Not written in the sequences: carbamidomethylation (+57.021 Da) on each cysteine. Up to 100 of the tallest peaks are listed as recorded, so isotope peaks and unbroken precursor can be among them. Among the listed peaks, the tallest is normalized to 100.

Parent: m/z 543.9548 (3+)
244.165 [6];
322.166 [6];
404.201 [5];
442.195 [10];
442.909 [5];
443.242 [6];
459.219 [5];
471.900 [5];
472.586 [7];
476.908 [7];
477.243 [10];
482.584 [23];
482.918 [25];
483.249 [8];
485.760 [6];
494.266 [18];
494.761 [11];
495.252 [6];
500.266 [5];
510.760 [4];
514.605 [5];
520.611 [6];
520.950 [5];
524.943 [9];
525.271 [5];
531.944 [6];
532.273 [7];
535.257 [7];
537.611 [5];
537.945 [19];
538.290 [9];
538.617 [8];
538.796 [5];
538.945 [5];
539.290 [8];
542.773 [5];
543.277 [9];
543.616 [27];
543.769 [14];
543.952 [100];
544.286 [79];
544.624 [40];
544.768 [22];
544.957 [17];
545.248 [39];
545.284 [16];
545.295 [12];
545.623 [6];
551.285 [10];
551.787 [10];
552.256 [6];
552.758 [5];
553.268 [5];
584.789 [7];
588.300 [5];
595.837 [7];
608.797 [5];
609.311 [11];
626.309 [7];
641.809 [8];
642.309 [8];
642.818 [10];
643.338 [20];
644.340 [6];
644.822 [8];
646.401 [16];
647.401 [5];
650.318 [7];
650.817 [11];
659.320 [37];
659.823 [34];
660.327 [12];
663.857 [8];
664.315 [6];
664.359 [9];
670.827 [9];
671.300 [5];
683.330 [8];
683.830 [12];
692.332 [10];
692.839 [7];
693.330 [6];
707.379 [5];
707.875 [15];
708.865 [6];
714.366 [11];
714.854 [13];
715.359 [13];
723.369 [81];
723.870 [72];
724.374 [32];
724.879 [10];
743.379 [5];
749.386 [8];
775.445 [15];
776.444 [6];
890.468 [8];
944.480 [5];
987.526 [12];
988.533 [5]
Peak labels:
y2 244.165
y5 646.401
y6 775.445
y7 890.468
y8 987.526
y8++ 494.266
y9++ 551.285
y10++ 608.797
y11++ 659.320
y12++ 723.369
y12+++ 482.584
b6 643.338
y8-NH3++ 485.760
y11-H2O++ 650.318
y11-NH3++ 650.817
y12-H2O++ 714.366
y12-NH3++ 714.854
b6-NH3 626.309
parent-H2O+++ 537.945
parent-NH3+++ 538.290
parent+++ 543.952
KTDN internal 459.219
y12+++ isotope 482.918
y12+++ 2nd isotope 483.249
parent+++ isotope 544.286
parent+++ 2nd isotope 544.624
parent+++ 3rd isotope 544.957
y9++ isotope 551.787
b6 isotope 644.340
y5 isotope 647.401
y11++ isotope 659.823
y11++ 2nd isotope 660.327
y12-NH3++ isotope 715.359
y12++ isotope 723.870
y12++ 2nd isotope 724.374
y12++ 3rd isotope 724.879
y6 isotope 776.444
y8 isotope 988.533
What it could be:
- AIKTDNPDEFRVPK, probability 99%
Modified residues: none | Elemental formula: C72H116N20O23 | Mass error: -5.9 ppm | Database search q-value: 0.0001 | Neutral mass: 1628.843 Da

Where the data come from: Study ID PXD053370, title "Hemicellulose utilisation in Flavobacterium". The specimen is from Flavobacterium sp. F52. Sample details: strain: DSM2064 (UW101); material: whole cells; medium: minimal A medium with glucose. Peptides were generated by digestion with trypsin. MS used: Orbitrap Fusion.